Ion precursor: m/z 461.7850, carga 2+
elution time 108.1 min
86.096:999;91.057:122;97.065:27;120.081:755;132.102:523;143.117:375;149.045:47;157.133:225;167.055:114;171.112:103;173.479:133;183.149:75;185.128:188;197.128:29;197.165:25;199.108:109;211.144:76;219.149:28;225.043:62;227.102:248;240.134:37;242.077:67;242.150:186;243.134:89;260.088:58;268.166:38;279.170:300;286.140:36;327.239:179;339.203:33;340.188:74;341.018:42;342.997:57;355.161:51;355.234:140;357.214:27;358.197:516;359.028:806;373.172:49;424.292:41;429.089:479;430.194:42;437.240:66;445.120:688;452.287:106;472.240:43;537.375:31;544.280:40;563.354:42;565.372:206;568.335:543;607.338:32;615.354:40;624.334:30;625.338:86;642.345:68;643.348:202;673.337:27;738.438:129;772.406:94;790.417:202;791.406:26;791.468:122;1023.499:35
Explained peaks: y1 (132.10) | y3 (358.20) | y5 (568.34) | y7 (738.44) | b2 (185.13) | b3 (242.15) | b4 (355.23) | b5 (452.29) | b6 (565.37) | b8 (791.47) | y2-H2O (243.13) | y3-H2O (340.19) | a2 (157.13) | a4 (327.24) | a5 (424.29) | a6 (537.38) | int(GIP) (268.17) | int(PLPE) (437.24) | immonium L/I (86.10)
Peptide call: ALGIPLPEL
Reliability: leaning, 80%
Next best: ALGIPLPEI [doubtful, 15%]
Leucine and isoleucine cannot be told apart here.
Neutral mass: 921.555 Da

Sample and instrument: Origin (species): Homo sapiens. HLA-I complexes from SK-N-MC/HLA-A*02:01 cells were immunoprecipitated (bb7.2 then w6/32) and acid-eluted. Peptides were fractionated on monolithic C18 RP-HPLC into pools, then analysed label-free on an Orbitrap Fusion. Sample details: run type: fraction series; strain: SK-N-MC expressing HLA-A*02:01; material: cells; health: Ewing sarcoma; treatment: untreated; extract: HLA class I peptides (bb7.2 immunoprecipitation); fraction: 9. There was no protease digestion in this experiment. Instrument for these spectra: Orbitrap Fusion.